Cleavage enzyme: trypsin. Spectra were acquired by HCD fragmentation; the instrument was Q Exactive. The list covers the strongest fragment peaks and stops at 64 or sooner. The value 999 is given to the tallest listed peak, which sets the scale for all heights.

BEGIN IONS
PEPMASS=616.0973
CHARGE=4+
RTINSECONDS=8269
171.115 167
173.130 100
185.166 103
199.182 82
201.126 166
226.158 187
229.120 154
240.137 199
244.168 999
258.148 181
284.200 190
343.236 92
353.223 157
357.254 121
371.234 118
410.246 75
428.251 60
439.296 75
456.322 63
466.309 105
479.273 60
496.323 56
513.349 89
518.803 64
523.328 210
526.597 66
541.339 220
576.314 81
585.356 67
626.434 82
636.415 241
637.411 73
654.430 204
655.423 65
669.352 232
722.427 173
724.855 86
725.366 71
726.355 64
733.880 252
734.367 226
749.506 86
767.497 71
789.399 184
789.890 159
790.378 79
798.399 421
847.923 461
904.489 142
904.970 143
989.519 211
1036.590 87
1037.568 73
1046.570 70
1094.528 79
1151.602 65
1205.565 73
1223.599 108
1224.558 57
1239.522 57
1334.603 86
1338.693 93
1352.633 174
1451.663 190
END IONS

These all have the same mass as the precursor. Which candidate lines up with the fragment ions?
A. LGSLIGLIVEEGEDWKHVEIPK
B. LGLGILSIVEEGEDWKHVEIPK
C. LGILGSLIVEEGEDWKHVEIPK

Answer: A (LGSLIGLIVEEGEDWKHVEIPK).

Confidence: 0.98
Matched peaks:
- 244.168: y2+
- 847.923: y14++
- 798.399: y13++
- 733.880: y12++
- 636.415: b7-H2O+
- 669.352: y11++
- 541.339: b6+
- 989.519: y17++
- 523.328: b6-H2O+
- 654.430: b7+
- 240.137: b3-H2O+
- 284.200: int LIG
- 226.158: y2-H2O+
- 789.399: y13-H2O++
- 258.148: b3+
- 722.427: y6+
- 171.115: b2+
- 201.126: int SL
- 789.890: y13-NH3++
- 353.223: b4-H2O+
- 229.120: int VE
- 904.489: y15++
- 357.254: y3+
- 371.234: b4+
- 466.309: b5-H2O+
- 173.130: int SL-CO
- 343.236: a4+
- 1036.590: y8+
- 724.855: y12-H2O++
- 749.506: b8-H2O+
- 576.314: y9++
- 1037.568: y18-NH3++
- 725.366: y12-NH3++
- 767.497: b8+
- 585.356: y5+
- 1151.602: y9+
- 518.803: y8++